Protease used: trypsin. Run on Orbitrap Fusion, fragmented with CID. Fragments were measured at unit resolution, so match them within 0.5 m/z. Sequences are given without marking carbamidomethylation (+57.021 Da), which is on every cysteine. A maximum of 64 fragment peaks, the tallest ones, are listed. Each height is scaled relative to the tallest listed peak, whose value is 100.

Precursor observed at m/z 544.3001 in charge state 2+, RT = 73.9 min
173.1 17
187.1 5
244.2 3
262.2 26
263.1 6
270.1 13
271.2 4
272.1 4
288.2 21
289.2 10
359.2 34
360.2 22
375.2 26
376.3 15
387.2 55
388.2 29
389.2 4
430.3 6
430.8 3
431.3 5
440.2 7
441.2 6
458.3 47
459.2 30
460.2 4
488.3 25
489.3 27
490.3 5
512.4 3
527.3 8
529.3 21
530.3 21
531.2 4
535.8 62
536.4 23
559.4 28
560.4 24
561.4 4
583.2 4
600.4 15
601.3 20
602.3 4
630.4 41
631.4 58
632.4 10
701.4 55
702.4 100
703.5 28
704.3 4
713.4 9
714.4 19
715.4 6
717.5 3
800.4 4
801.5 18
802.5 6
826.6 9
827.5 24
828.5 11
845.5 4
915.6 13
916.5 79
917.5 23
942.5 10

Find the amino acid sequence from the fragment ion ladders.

The precursor appears at m/z 544.3001 with charge 2+; its neutral mass is 1086.586 Da.

y ions: C-terminus first, starting mass water plus a proton (19.018):
y2 262.2: +243.2 = tentatively D + K/Q, or E + N, or G + W, or R + S, order unknown
y3 375.2: +113.0 = L/I
y4 488.3: +113.1 = L/I
y5 559.4: +71.1 = A
y6 630.4: +71.0 = A
y7 701.4: +71.0 = A
y8 800.4: +99.0 = V
y9 915.6: +115.2 = D
Step from the final y ion to the whole peptide (MH+): 172.0 = tentatively A + T, or D + G, order unknown

b ladder, starting at 1.007 for a proton, read from the N-terminus:
b2 173.1: +172.1 = tentatively A + T, or D + G, order unknown
b3 288.2: +115.1 = D
b4 387.2: +99.0 = V
b5 458.3: +71.1 = A
b6 529.3: +71.0 = A
b7 600.4: +71.1 = A
b8 713.4: +113.0 = L/I
b9 826.6: +113.2 = L/I
Mass difference, last b ion to MH+ minus H2O: 243.0 = tentatively D + K/Q, or E + N, or G + W, or R + S, order unknown

Result: [gap 172.1]DVAAALL[gap 243.2], incomplete where a mass is shown. L stands for leucine or isoleucine, which have the same mass.

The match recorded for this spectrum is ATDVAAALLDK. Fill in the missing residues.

The gap of 172.1 is AT, calculated 172.085.
The gap of 243.2 is DK, calculated 243.122.
Calculated mass 1086.592 Da; observed 1086.586 Da.

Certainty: near certain
Annotated peaks: [(701.4, "y_7+"), (387.2, "b_4+"), (458.3, "b_5+"), (630.4, "y_6+"), (359.2, "a_4+"), (559.4, "y_5+"), (375.2, "y_3+"), (262.2, "y_2+"), (488.3, "y_4+"), (529.3, "b_6+"), (288.2, "b_3+"), (173.1, "b_2+"), (600.4, "b_7+"), (270.1, "b_3-H2O+"), (915.6, "y_9+"), (713.4, "b_8+"), (826.6, "b_9+"), (440.2, "b_5-H2O+"), (430.3, "a_5+"), (800.4, "y_8+"), (244.2, "y_2-H2O+")]